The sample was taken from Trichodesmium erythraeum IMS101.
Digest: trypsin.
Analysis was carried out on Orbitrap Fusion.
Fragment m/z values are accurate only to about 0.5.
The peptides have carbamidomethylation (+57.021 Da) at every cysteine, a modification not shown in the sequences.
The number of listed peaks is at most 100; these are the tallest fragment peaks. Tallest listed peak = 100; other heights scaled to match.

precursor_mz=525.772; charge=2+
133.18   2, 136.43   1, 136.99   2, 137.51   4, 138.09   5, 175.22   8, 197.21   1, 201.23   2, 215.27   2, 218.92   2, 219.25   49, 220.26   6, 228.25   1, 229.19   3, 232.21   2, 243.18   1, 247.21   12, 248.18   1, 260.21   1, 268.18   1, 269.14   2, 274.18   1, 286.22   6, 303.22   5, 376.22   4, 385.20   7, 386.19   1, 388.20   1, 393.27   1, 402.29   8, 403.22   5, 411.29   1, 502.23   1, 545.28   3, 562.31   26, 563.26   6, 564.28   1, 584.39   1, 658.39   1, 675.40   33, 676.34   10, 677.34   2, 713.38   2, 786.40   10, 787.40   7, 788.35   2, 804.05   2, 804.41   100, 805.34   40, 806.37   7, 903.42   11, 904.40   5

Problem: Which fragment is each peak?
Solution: y6 (804.41), a2 (219.25), y6 13C (805.34), y5 (675.40), y4 (562.31), b2 (247.21), y7 (903.42), y6-H2O (786.40), y5 13C (676.34), y1 (175.22), y3 (402.29), y3-NH3 (385.20), y4 13C (563.26), y2-NH3 (286.22), y2 (303.22), y7 13C (904.40), b3 (376.22), y4-NH3 (545.28), b2-H2O (229.19), y3-NH3 13C (386.19)

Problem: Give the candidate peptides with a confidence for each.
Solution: FVELCVQR
Conf.: 0.99

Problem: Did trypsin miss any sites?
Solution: No site was missed.

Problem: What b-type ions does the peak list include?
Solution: b2 and b3.

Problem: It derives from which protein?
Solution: Phycobilisome linker polypeptide (Tery_3909, Q10XT2), residues 105 to 112.